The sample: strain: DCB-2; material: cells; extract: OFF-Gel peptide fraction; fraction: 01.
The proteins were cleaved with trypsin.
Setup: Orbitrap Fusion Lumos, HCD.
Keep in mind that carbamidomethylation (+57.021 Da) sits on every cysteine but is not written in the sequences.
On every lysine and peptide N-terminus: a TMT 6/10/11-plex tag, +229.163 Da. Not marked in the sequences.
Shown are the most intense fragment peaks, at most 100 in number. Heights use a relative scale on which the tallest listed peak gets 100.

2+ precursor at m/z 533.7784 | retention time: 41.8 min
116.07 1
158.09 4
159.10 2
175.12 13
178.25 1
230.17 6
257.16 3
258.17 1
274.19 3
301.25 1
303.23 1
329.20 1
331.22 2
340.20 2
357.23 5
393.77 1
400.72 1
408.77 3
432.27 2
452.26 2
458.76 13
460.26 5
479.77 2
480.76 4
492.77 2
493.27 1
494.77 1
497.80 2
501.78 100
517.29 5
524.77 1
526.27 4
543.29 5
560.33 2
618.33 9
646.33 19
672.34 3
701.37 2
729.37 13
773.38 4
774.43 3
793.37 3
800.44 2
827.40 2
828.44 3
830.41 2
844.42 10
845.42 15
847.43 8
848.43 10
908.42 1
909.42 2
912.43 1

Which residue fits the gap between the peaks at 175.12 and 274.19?
It works out to 99.07, which fits valine (V) (residue mass 99.07).

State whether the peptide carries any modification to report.
Yes, oxidation on M5.

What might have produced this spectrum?
* TEGEM(ox)VR | 99%

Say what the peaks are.
y1-NH3 (158.09) | y1 (175.12) | whole tag (230.17) | y2-NH3 (257.16) | y2 (274.19) | a1 (303.23) | b1 (331.22) | y3-CH4SO (357.23) | a2 (432.27) | b2 (460.26) | parent-CH4SO²⁺ (501.78) | b3 (517.29) | parent-H2O²⁺ (524.77) | y5-CH4SO (543.29) | a4 (618.33) | b4 (646.33) | y6-CH4SO (672.34) | b5-CH4SO (729.37) | b5 (793.37) | b6-CH4SO (828.44)

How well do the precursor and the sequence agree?
+8.9 ppm, based on a calculated m/z of 533.7737.

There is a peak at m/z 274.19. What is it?
That peak, m/z 274.19, is y2: the last 2 residues (VR), charge 1+.

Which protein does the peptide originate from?
Cytochrome d ubiquinol oxidase, subunit II (Dhaf_1311, B8G249), residues 184 to 190.